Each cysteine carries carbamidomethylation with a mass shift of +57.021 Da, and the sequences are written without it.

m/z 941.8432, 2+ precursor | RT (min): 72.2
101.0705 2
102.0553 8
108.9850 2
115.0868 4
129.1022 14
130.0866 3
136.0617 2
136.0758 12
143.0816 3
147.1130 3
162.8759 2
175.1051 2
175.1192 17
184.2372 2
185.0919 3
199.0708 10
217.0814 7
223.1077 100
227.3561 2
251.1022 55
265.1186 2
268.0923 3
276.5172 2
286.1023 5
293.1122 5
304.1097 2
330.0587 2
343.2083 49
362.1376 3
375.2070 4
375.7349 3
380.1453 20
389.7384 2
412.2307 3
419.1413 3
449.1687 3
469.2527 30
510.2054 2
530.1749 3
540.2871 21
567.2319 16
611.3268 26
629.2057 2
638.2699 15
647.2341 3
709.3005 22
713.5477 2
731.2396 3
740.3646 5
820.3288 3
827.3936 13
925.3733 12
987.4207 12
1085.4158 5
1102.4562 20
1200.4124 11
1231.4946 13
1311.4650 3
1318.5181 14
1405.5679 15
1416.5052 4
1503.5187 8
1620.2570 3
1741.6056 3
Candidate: SYESSEDCSEAAGS[+79.9663]PAR
Reliability: 99%
Molecular formula: C70H108N21O36PS; Calculated monoisotopic mass: 1881.6724 Da; Backbone bonds with an ion: 12 of 16; Protein: RNA demethylase ALKBH5 (ALKBH5, Q6P6C2); Taxon: Homo sapiens; Neutral mass: 1881.672 Da; Residues the ladder does not order: S1-Y2, S5-E6, S9-E10, P15-A16
Ions assigned: 223.1077 -> a2, 251.1022 -> b2, 343.2083 -> y3, 469.2527 -> y5-H3PO4, 611.3268 -> y7-H3PO4, 709.3005 -> y7, 540.2871 -> y6-H3PO4, 1102.4562 -> y11-H3PO4, 380.1453 -> b3, 175.1192 -> y1, 567.2319 -> y5, 1405.5679 -> y14-H3PO4, 638.2699 -> y6, 1318.5181 -> y13-H3PO4, 1231.4946 -> y12-H3PO4, 827.3936 -> y9-H3PO4, 925.3733 -> y9, 987.4207 -> y10-H3PO4, 136.0758 -> immonium Y, 1200.4124 -> y11, 199.0708 -> internal ES-H2O, 1503.5187 -> y14, 102.0553 -> immonium E, 217.0814 -> internal ES, 1085.4158 -> y10, 740.3646 -> y8-H3PO4, 293.1122 -> internal YE, 1416.5052 -> y13, 115.0868 -> internal AA-CO, 412.2307 -> y4-H3PO4, 449.1687 -> b4-H2O, 820.3288 -> y8-H2O, 143.0816 -> internal AA, 362.1376 -> b3-H2O, 1311.4650 -> y12-H2O, 419.1413 -> internal SSED, 265.1186 -> internal YE-CO, 510.2054 -> y4

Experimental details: The sample was sourced from Homo sapiens. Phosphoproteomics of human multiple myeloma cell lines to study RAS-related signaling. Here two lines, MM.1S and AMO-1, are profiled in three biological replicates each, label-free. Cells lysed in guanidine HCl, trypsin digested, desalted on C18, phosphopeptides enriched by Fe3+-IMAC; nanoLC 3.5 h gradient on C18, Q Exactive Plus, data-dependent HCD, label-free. The sample: health: multiple myeloma; strain: MM.1S; extract: phosphopeptide enrichment (Fe3+-IMAC). Protease: trypsin. Instrument: Q Exactive Plus (fragmentation by HCD).